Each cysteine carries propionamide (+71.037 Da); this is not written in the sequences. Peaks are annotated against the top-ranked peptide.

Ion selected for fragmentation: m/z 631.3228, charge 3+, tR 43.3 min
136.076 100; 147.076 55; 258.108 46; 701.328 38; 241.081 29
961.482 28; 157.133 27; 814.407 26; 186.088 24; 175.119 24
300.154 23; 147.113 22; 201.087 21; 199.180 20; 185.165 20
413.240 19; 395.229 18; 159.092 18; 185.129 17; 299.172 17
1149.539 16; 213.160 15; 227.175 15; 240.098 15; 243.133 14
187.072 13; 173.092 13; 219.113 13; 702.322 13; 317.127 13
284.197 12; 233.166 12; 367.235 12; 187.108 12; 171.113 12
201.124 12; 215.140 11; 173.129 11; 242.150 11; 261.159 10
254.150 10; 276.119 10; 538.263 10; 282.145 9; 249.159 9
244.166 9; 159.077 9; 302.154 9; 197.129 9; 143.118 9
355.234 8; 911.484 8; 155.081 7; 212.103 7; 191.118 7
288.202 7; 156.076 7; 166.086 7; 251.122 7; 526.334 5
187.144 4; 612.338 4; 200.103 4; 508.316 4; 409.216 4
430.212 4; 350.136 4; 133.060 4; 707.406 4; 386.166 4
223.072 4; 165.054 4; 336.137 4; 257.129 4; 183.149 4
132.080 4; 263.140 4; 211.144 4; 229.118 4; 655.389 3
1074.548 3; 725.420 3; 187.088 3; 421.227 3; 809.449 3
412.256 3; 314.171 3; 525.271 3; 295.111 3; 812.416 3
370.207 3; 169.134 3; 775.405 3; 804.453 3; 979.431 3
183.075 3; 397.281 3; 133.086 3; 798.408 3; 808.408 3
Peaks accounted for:
mz,ion
147.076,y1 +Q
276.119,y2 +E
201.087,b2 +EA
300.154,b3 +V
413.240,b4 +L
725.420,b7 +IQA
911.484,b9 +GE
1074.548,b10 +Y
258.108,y2-H2O
612.338,y5-H2O
183.075,b2-H2O
282.145,b3-H2O
395.229,b4-H2O
508.316,b5-H2O
707.406,b7-H2O
173.092,a2
284.197,int(AVL)
299.172,int(GQL)
317.127,int(MGQ)
350.136,int(GEY)
355.234,int(LIQ)
370.207,int(IQAG)
386.166,int(QAGE)
397.281,int(AVLI)
412.256,int(GQLL)
430.212,int(MGQL)
136.076,immonium Y
Suggested sequence: EAVLIQAGEYMGQLLEQ, probability 0.99
Elemental formula: C83H134N20O28S | Monoisotopic mass: 1890.9397 Da | Mass error: +3.6 ppm | Share of listed intensity explained: 36% | Cleavages seen: 8 of 16 | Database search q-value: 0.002 | From protein: Coagulation factor XIII A chain (F13A1, P00488) | Organism: Homo sapiens | Measured neutral mass: 1890.947 Da | Peptide ends: one end was not made by the enzyme | Residues the ladder does not order: E1-A2, I5-A7, G8-E9, M11-L15

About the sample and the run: The sample was prepared from Homo sapiens. Conditions of this sample: material: cerebral thrombus; clinical group: acute ischemic stroke with large vessel occlusion; treatment: mechanical thrombectomy; extract: gel portion 130-40 kDa, in-gel tryptic digest. enzyme=trypsin. The measurements used Q Exactive as the mass spectrometer and HCD for fragmentation.